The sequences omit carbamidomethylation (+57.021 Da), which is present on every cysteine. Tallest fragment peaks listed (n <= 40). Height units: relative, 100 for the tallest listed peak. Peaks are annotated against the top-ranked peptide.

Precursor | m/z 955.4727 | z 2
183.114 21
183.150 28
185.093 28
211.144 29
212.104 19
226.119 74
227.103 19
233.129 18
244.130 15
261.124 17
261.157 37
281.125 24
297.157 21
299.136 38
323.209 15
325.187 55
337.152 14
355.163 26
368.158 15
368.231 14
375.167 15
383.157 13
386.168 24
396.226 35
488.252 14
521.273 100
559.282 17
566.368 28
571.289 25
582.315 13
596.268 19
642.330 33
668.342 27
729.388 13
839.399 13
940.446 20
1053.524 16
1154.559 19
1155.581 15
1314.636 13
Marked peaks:
- 261.157: y2 +NK
- 521.273: y4 +PY
- 668.342: y5 +F
- 1314.636: y10
- 185.093: b2 +SP
- 299.136: b3 +N
- 386.168: b4 +S
- 244.130: y2-NH3
- 281.125: b3-H2O
- 368.158: b4-H2O
- 375.167: int PYN
- 582.315: int PIIEE
- 729.388: int PIIEEF
Top hit: SPNSPIIEEFQFPYNK
Certainty: probable
Close rivals: none in contention
Theoretical neutral mass: 1908.9258 Da; Backbone bonds with an ion: 7 of 15; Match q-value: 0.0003; Precursor neutral mass: 1908.931 Da; Order not fixed by the main ion series: S1-P2, P5-I6, I7-Q11, P13-Y14, N15-K16

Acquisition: For digestion, trypsin was used. Precursors were fragmented using HCD; instrument: Q Exactive.